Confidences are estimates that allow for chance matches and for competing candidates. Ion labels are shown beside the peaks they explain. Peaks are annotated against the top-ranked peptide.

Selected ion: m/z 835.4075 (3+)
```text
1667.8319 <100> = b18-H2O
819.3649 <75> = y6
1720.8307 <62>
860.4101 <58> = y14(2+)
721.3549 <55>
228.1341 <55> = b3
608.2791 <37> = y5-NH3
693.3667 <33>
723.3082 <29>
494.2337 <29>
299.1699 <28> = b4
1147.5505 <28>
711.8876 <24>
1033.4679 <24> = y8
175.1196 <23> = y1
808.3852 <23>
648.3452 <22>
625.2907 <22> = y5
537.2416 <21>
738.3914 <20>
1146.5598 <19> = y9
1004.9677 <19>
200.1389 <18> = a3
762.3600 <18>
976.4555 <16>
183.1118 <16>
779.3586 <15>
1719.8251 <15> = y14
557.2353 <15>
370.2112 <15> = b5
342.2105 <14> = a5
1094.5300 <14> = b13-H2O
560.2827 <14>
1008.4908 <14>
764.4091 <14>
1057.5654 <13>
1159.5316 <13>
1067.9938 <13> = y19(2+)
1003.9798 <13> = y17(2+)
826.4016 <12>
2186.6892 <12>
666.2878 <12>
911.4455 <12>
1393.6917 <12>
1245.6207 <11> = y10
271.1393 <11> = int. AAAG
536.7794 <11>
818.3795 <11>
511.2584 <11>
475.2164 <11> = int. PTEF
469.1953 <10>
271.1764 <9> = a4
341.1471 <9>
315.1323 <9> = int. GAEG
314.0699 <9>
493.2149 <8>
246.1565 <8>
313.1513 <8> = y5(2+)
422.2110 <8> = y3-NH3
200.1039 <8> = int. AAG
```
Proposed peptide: GVAAAGAEGTPTEFVIDVH[Carbamidomethyl]GETYR (long shot); else GVAAAGAEGTPTEFVID[Carbamidomethyl]VHGETYR (long shot)
The peaks do not settle the modification site.
Observed mass: 2503.201 Da

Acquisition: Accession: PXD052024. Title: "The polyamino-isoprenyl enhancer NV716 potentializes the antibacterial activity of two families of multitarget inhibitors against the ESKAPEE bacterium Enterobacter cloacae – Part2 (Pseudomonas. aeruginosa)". Sample origin: Pseudomonas aeruginosa BWHPSA046. Sample details: strain: PAO1; material: total cell lysate; extract: streptavidin enrichment of desthiobiotin-clicked proteins. Enzyme: trypsin. The data come from Q Exactive Plus. The software merged each recognised isotope cluster into one peak at charge 1.